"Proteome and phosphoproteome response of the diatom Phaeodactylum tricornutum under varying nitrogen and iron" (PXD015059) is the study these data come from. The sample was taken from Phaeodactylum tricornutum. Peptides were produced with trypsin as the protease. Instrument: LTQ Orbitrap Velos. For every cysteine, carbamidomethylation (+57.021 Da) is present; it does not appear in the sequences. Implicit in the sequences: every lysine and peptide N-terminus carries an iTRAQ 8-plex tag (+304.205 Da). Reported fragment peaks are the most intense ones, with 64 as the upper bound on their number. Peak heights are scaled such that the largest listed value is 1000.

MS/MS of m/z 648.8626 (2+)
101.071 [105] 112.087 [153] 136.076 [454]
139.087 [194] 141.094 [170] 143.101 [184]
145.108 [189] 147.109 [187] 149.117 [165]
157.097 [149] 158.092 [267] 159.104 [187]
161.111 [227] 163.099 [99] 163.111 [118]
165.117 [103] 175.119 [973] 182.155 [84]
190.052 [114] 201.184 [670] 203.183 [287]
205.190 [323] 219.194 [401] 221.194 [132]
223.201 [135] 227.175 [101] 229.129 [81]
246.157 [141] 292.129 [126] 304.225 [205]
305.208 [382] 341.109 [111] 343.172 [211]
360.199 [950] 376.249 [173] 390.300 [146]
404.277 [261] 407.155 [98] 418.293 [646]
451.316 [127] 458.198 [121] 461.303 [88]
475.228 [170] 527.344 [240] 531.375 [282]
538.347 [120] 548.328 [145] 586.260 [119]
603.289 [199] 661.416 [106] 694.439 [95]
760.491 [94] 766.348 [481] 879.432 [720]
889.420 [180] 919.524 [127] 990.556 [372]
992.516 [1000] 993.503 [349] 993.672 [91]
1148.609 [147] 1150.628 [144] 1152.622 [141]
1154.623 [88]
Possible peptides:
  ILYQDNAR (prob. 99%)
Modified residues: only the fixed ones
Molecular formula: C50[13C]7H93N16[15N]O17
Precursor mass error: -2.6 ppm
Bonds covered: 7 of 7
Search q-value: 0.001
Protein: Chaperonin GroEL, chloroplastic (groEL, A0T0H6)
Position in protein: 5-12
Taxon: Phaeodactylum tricornutum
Precursor neutral mass: 1295.711 Da
Order taken from the database: none
Ions assigned: Q immonium at 101.071; R-NH3 immonium at 112.087; Y immonium at 136.076; y1-NH3 at 158.092; y1 at 175.119; y2-NH3 at 229.129; y2 at 246.157; int YQ at 292.129; y3-NH3 at 343.172; y3 at 360.199; a1 at 390.300; int YQD at 407.155; b1 at 418.293; y4-NH3 at 458.198; y4 at 475.228; b2 at 531.375; y5-NH3 at 586.260; y5 at 603.289; b3 at 694.439; y6 at 766.348; y7 at 879.432; b5-H2O at 919.524